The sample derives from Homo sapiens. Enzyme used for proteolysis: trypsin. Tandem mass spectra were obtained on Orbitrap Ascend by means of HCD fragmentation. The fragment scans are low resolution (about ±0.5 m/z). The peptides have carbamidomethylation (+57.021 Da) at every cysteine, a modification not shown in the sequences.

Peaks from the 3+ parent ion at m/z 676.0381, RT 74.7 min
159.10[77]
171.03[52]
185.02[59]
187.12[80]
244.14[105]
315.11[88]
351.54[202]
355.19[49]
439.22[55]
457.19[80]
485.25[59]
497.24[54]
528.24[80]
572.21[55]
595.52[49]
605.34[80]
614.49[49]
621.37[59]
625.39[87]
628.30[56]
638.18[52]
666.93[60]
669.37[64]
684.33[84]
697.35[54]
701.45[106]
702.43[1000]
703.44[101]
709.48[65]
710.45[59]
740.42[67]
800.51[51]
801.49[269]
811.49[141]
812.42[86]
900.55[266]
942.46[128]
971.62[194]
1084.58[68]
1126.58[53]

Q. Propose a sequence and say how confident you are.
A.
1. DAGAGLLAAAMIAVVPGYISR[+10.0083], very high

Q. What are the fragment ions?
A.
a2: 159.10
y1: 185.02
b2: 187.12
b3: 244.14
b4: 315.11
a6: 457.19
b6: 485.25
b12²⁺: 528.24
y5: 605.34
b8: 669.37
y6-H2O: 684.33
y6: 702.43
y6 isotope: 703.44
b9: 740.42
y7: 801.49
b10: 811.49
b10 isotope: 812.42
y8: 900.55
b11: 942.46
y9: 971.62
y10: 1084.58
b13: 1126.58